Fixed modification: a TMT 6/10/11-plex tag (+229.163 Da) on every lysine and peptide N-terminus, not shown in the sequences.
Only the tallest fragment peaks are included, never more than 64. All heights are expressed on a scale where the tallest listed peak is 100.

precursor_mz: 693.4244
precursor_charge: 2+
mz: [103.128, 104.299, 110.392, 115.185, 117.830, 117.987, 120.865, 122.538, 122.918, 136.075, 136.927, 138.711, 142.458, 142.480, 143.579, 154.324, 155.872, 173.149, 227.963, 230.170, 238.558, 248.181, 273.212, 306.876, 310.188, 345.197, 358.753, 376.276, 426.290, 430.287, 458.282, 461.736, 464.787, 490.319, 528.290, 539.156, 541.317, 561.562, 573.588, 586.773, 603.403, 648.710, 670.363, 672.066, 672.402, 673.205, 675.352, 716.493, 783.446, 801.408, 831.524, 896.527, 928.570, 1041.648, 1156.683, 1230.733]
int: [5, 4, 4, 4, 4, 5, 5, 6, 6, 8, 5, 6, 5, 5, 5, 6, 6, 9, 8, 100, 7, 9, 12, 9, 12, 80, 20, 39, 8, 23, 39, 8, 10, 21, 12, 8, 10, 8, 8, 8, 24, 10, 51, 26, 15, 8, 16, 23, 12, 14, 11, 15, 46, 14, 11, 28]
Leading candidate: DLPDILNK, probability 99%
PTMs: only the fixed ones | Share of listed intensity explained: 56% | Bond coverage: 6 of 7 | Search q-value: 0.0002 | Measured neutral mass: 1384.834 Da
Fragment assignments: {"y1": 376.28, "y2": 490.32, "y3": 603.40, "y4": 716.49, "y6": 928.57, "y6++": 464.79, "y7": 1041.65, "b1": 345.20, "b2": 458.28, "b4": 670.36, "b5": 783.45, "b6": 896.53, "a2": 430.29, "cleaved tag": 230.17}

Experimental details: Species: Canis lupus familiaris. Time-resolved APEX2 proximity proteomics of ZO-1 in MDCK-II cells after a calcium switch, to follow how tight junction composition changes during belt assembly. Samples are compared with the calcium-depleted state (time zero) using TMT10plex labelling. Sample details: strain: MDCK-II. The proteins were cleaved with trypsin. Mass spectrometer: Orbitrap Fusion Lumos.